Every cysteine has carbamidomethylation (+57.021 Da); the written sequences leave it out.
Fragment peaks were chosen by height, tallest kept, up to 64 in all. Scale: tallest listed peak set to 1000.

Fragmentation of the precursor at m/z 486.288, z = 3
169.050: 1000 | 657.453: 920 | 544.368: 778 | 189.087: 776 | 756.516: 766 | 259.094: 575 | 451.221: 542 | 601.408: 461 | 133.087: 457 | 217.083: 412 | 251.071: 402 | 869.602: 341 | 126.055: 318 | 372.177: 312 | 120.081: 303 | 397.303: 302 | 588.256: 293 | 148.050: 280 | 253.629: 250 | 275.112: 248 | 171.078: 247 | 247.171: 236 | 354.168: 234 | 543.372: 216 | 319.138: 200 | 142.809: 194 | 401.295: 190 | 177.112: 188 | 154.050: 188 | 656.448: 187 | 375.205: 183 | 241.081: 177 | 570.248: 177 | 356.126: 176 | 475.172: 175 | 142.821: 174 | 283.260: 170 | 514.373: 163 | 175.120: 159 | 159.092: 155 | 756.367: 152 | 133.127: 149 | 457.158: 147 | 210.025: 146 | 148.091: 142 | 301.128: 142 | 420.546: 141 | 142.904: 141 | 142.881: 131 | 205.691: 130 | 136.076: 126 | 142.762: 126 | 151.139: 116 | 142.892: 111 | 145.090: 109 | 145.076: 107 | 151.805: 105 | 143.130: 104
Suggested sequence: SEEELLVIFNK(+4)K(+4) [secure]
Mods: a SILAC label on K11 and a SILAC label on K12; Formula: C66H101[2H]8N15O21; Matched intensity: 41%; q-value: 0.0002; From protein: Cell growth-regulating nucleolar protein (LYAR, Q9NX58); Position in protein: 350-361; Residues the ladder does not order: S1-E2
Annotation:
  120.081 immonium F
  133.127 y1-H2O
  151.139 y1
  189.087 a2
  217.083 b2
  283.260 y2
  354.168 EEL-H2O internal
  372.177 EEL internal
  375.205 IFN internal
  397.303 y3
  457.158 b4-H2O
  475.172 b4
  544.368 y4
  570.248 b5-H2O
  588.256 b5
  657.453 y5
  756.516 y6
  869.602 y7

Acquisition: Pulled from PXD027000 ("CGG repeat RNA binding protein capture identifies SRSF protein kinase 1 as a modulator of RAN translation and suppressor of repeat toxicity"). The biological material was derived from Homo sapiens. Sample details: strain: HEK293T; material: cells; extract: FLAG pull-down of PP7-tagged RNA. Enzyme: trypsin. MS/MS on Orbitrap Fusion, fragmentation by HCD.